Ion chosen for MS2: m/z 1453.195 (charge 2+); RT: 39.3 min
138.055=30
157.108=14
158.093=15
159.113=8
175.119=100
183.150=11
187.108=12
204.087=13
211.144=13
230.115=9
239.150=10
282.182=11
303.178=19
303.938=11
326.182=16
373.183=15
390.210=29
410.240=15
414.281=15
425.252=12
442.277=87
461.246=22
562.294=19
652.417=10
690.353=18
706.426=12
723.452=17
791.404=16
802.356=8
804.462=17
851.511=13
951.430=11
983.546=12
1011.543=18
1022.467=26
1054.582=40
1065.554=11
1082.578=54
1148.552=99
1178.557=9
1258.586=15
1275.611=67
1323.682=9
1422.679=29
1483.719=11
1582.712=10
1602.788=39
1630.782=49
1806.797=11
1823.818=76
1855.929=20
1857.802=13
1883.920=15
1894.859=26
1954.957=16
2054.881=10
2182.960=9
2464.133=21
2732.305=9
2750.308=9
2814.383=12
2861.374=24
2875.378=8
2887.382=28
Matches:
#1 VSVRPLAQC(+57.02)APGSC(+57.02)FPGVAC(+57.02)TQTASGAR (prob. 0.99)
Formula: C120H197N39O39S3
Calculated mass: 2904.3793 Da
Intensity explained: 78%
Backbone bonds with an ion: 20 of 27
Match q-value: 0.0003
Source protein: Cartilage oligomeric matrix protein (COMP, F6U3D3)
Organism: Equus caballus
Labelled peaks: {"175.119": "y1", "303.178": "y3", "390.210": "y4", "461.246": "y5", "562.294": "y6", "690.353": "y7", "791.404": "y8", "951.430": "y9", "1022.467": "y10", "1178.557": "y12", "1275.611": "y13", "1422.679": "y14", "1582.712": "y15", "1823.818": "y18", "1894.859": "y19", "2054.881": "y20", "2182.960": "y21", "2464.133": "y24", "187.108": "b2", "442.277": "b4", "652.417": "b6", "723.452": "b7", "851.511": "b8", "1011.543": "b9", "1082.578": "b10", "1323.682": "b13", "1483.719": "b14", "1630.782": "b15", "1883.920": "b18", "1954.957": "b19", "1258.586": "b24 2+", "157.108": "y1-H2O", "158.093": "y1-NH3", "373.183": "y4-NH3", "1806.797": "y18-NH3", "425.252": "b4-NH3", "706.426": "b7-NH3", "1065.554": "b10-NH3", "159.113": "a2", "414.281": "a4", "983.546": "a9", "1054.582": "a10", "1602.788": "a15", "1855.929": "a18", "183.150": "internal PL-CO", "211.144": "internal PL", "230.115": "internal TQ", "282.182": "internal PLA", "410.240": "internal PLAQ"}

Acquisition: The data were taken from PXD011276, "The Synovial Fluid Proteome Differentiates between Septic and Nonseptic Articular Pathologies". Species sampled: Equus caballus. Synovial fluid treated with hyaluronidase, low-abundance proteins enriched with ProteoMiner beads, on-bead trypsin digestion with RapiGest; nano-LC C18 2 h gradient, Q Exactive HF positive DDA top12 HCD; Progenesis QI label-free quantification. Sample conditions: material: synovial fluid; health: osteochondrosis; extract: ProteoMiner low-abundance protein enrichment, on-bead tryptic digest. Proteins were digested with trypsin.